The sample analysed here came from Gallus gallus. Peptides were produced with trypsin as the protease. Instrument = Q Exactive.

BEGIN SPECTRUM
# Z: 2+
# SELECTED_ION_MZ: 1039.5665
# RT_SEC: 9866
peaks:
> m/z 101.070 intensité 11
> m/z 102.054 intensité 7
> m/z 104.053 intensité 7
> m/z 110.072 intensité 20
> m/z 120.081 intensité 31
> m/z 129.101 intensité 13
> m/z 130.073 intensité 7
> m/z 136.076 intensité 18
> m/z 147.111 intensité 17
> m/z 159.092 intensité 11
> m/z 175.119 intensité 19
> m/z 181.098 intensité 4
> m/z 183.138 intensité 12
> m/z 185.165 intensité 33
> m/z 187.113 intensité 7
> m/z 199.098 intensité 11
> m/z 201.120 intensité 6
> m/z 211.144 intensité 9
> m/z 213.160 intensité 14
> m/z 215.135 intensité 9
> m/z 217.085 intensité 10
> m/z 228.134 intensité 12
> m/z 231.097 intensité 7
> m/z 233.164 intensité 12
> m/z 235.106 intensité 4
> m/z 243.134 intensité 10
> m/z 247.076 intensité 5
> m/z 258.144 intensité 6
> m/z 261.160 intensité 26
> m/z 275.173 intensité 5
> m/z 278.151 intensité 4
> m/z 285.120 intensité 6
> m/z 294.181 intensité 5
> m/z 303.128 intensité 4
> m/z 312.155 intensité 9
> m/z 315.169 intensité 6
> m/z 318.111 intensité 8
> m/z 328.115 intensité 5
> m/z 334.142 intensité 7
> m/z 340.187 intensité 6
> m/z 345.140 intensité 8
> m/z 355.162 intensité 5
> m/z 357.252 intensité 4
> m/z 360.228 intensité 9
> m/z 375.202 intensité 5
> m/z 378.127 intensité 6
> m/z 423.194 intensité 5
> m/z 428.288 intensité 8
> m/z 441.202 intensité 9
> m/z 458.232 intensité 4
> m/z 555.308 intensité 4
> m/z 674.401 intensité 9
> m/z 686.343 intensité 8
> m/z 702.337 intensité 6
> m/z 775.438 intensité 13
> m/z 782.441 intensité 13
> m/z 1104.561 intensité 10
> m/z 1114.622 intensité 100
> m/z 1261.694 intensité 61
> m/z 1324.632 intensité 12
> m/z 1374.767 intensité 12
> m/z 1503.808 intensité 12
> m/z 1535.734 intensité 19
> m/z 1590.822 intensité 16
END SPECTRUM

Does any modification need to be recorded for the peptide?
No reportable modification.

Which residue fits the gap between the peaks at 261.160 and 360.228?
The observed gap, 99.068, agrees with the residue mass of valine (V), 99.068.

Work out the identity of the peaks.
175.119 [y1]; 674.401 [y6]; 775.438 [y7]; 1114.622 [y10]; 1261.694 [y11]; 1374.767 [y12]; 1503.808 [y13]; 1590.822 [y14]; 261.160 [b2]; 360.228 [b3]; 686.343 [b6-18]; 233.164 [a2]; 211.144 [internal PL]; 228.134 [internal VQ]; 231.097 [internal ET]; 243.134 [internal EI]; 340.187 [internal PLE]; 345.140 [internal QSE]; 375.202 [internal FVQ]; 101.070 [imm. Q]; 102.054 [imm. E]; 120.081 [imm. F]

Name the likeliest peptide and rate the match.
LFVQSEIFPLETPAFAIR
How sure: 99%

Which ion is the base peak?
That's y10 at m/z 1114.622, in other words the last 10 residues (PLETPAFAIR), charge 1+.

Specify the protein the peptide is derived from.
GMP synthase [glutamine-hydrolyzing] (GMPS, F1NAQ8), residues 114 to 131; the same sequence is also encoded elsewhere (other genes: 1).

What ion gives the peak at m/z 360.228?
The m/z 360.228 peak is b3, meaning the first 3 residues (LFV), charge 1+.